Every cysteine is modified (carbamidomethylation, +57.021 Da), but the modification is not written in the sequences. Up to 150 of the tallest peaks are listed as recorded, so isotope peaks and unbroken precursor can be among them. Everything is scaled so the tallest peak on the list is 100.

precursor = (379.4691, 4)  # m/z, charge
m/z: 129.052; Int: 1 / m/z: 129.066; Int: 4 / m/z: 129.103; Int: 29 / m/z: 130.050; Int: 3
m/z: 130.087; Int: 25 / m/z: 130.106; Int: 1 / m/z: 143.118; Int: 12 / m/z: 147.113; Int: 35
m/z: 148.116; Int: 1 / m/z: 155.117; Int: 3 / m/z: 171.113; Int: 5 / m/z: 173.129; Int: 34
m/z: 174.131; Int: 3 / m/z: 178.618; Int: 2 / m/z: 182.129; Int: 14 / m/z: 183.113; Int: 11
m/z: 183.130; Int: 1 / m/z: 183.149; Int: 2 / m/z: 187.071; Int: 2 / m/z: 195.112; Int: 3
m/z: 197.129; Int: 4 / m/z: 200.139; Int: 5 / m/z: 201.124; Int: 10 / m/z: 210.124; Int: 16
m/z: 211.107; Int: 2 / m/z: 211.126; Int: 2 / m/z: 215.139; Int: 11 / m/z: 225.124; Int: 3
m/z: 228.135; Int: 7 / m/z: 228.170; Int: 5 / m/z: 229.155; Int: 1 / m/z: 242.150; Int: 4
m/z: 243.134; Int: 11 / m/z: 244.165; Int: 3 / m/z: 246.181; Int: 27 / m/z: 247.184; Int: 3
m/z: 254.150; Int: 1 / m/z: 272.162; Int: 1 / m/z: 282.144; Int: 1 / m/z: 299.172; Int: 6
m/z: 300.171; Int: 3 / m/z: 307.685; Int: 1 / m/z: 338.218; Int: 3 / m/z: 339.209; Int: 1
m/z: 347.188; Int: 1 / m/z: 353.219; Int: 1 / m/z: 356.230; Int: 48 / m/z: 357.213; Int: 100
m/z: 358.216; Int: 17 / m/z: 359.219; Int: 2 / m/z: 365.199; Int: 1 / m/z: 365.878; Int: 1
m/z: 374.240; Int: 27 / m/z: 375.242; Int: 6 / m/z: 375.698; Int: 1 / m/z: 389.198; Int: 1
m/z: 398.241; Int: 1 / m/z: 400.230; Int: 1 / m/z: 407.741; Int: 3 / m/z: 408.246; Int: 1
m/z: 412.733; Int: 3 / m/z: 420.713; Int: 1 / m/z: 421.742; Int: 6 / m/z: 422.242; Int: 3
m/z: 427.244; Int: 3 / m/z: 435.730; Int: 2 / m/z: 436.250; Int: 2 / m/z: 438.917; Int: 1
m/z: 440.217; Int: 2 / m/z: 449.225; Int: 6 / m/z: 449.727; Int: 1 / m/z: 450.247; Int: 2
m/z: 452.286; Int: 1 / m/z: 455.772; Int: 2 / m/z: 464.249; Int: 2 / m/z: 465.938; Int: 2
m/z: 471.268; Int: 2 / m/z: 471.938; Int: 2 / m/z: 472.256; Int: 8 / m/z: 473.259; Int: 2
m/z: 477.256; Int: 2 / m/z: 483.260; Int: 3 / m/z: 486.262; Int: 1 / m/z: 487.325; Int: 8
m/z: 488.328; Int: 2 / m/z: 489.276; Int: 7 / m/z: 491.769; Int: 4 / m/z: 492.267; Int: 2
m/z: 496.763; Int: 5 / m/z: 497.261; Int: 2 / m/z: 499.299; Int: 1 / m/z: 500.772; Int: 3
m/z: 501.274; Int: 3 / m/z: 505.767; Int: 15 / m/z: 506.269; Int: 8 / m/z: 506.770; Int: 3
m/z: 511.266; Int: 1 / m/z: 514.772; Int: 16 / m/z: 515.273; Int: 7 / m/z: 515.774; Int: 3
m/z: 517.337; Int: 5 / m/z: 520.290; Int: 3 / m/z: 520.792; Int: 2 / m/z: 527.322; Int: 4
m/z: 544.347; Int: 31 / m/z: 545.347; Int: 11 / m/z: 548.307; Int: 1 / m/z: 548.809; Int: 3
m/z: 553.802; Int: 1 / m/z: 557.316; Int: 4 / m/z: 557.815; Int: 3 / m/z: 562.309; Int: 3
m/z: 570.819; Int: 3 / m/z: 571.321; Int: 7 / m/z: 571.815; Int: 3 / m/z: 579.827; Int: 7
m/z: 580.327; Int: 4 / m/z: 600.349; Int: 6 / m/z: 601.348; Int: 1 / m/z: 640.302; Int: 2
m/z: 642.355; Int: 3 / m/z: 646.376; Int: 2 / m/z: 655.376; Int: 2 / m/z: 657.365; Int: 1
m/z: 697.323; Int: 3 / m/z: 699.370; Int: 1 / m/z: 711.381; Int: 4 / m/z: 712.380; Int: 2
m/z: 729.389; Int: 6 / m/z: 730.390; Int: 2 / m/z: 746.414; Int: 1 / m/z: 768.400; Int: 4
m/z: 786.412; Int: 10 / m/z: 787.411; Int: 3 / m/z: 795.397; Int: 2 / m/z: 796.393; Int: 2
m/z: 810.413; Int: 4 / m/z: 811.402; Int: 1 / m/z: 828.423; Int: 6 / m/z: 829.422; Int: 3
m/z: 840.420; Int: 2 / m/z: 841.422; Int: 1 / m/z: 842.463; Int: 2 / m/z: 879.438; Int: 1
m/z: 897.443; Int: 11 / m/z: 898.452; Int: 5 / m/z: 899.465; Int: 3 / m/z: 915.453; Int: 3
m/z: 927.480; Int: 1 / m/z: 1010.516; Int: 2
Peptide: TVRDKELEGLQVK (confidence 99%)
Theoretical neutral mass: 1513.8464 Da
Precursor mass error: +0.6 ppm
Share of listed intensity explained: 73%
Protein match: Alpha-taxilin (TXLNA, P40222)
Position in protein: 451-463
Organism: Homo sapiens
Fragment matches:
y3-NH3 357.213
y3-H2O 356.230
y1 147.113
a2 173.129
y5 544.347
y1-H2O 129.103
y2 246.181
y3 374.240
y1-NH3 130.087
y3-NH3 13C 358.216
b9^2 514.772
b9-H2O^2 505.767
internal GL-CO 143.118
internal EL 243.134
b2-H2O 183.113
y5 13C 545.347
internal EL-CO 215.139
b2 201.124
b4 472.256
b9-H2O^2 13C 506.269
y4 487.325
b9^2 13C 515.273
b10^2 571.321
y10^2 579.827
internal QV 228.135
b7^2 421.742
internal GLQ 299.172
y3 13C 375.242
b6 729.389
b5 600.349
y2-H2O 228.170
internal QV-CO 200.139
internal GL 171.113
b6-H2O 711.381
y10^2 13C 580.327
y5-NH3 527.322
internal LQ 242.150
internal EL-H2O 225.124
b7^2 13C 422.242
a2 13C 174.131
y10-H2O^2 570.819
b7-H2O^2 412.733
b9-H2O^2 13C2 506.770
b9^2 13C2 515.774
b10-H2O^2 562.309
y2 13C 247.184
y4^2 244.165
y12^3 471.938
y6-H2O 655.376
internal EG 187.071
y3-NH3 13C2 359.219
b6 13C 730.390
b6-H2O 13C 712.380
b8-H2O^2 477.256
b4 13C 473.259
y4 13C 488.328
y2-NH3 229.155
b8^2 486.262
y1-H2O 13C 130.106
internal GLQV 398.241
b5 13C 601.348
y1 13C 148.116
b6^2 365.199
internal VRDK 499.299
y11^3 438.917
internal RDK 400.230

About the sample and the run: Organism(s): Homo sapiens. The digestion used trypsin. Spectra were acquired by HCD fragmentation.